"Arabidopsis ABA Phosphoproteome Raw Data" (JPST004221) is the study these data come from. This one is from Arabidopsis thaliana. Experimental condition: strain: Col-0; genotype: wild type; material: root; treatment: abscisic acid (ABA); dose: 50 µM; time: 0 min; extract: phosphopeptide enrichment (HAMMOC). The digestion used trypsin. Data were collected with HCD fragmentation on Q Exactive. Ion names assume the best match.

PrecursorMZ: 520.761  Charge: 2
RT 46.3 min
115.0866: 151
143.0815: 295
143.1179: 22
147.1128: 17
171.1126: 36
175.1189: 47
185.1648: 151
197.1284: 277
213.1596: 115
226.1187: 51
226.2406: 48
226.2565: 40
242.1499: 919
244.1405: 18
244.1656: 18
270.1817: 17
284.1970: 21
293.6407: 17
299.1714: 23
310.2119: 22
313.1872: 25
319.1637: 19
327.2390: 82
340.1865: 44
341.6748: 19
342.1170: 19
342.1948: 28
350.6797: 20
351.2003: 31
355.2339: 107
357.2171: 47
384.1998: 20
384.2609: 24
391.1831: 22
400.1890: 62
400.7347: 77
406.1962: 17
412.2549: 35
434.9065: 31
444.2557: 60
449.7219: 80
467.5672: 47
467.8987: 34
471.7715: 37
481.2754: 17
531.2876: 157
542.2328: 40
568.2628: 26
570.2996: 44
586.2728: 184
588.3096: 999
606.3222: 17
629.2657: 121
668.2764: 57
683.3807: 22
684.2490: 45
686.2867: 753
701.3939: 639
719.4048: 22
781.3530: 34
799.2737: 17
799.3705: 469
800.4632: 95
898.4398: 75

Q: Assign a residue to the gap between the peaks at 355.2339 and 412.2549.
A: Gap: 57.0210 | Match: glycine (G) | Residue mass: 57.0215

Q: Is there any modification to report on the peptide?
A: Yes: phosphorylation on S9.

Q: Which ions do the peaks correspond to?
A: 175.1189: y1; 342.1170: y2; 542.2328: y4; 629.2657: y5; 686.2867: y6; 799.3705: y7; 400.1890: y7++; 898.4398: y8; 449.7219: y8++; 143.0815: b2; 242.1499: b3; 355.2339: b4; 412.2549: b5; 244.1405: y2-H3PO4; 444.2557: y4-H3PO4; 531.2876: y5-H3PO4; 588.3096: y6-H3PO4; 668.2764: y6-H2O; 701.3939: y7-H3PO4; 781.3530: y7-H2O; 351.2003: y7-H3PO4++; 391.1831: y7-H2O++; 800.4632: y8-H3PO4; 400.7347: y8-H3PO4++; 481.2754: b6-H2O; 115.0866: a2; 327.2390: a4; 384.2609: a5; 471.7715: parent-H3PO4++; 143.1179: int AV-CO; 171.1126: int AV; 185.1648: int VL-CO; 213.1596: int VL; 270.1817: int VLG; 284.1970: int AVL

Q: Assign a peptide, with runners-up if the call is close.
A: AAVLGSSLS[Phospho]R 0.99

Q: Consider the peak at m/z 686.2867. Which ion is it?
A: The peak at m/z 686.2867 is y6: the last 6 residues (GSSLSR), charge 1+.

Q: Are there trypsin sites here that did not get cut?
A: It has none.